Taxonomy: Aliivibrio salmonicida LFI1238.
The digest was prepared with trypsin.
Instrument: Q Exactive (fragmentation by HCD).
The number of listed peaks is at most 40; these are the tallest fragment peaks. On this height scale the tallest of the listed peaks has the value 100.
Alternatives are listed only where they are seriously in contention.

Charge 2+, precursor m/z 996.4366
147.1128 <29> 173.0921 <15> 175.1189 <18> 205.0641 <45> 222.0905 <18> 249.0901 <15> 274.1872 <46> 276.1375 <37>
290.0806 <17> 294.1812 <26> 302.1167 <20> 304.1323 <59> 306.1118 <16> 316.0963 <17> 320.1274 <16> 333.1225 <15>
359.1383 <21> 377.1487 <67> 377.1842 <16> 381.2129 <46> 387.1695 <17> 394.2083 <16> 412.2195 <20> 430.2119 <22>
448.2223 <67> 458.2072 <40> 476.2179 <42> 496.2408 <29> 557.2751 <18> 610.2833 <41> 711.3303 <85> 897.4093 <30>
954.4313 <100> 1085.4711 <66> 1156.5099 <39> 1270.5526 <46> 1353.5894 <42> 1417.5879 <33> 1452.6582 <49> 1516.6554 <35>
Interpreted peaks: 147.1128 [y1]; 294.1812 [y2]; 381.2129 [y3]; 496.2408 [y4]; 610.2833 [y5]; 711.3303 [y6]; 897.4093 [y7]; 954.4313 [y8]; 1085.4711 [y9]; 1156.5099 [y10]; 1270.5526 [y11]; 1417.5879 [y12]; 1516.6554 [y13]; 173.0921 [b2]; 320.1274 [b3]; 377.1487 [b4]; 476.2179 [b5]; 1353.5894 [y12-CH4SO]; 1452.6582 [y13-CH4SO]; 302.1167 [b3-H2O]; 359.1383 [b4-H2O]; 412.2195 [b5-CH4SO]; 458.2072 [b5-H2O]; 557.2751 [b6-H2O]; 448.2223 [a5]; 205.0641 [int(M(ox)G)]; 249.0901 [int(TM(ox))]; 304.1323 [int(M(ox)GV)]; 306.1118 [int(TM(ox)G)]; 333.1225 [int(M(ox)NA)]
Leading candidate: ATM(ox)GVVM(ox)NAMGWTNDSFK (confident)
Modifications: oxidation on M3 and oxidation on M7 | Precursor error: -0.0 ppm | Bonds covered: 16 of 17 | Species: Aliivibrio salmonicida | Measured neutral mass: 1990.859 Da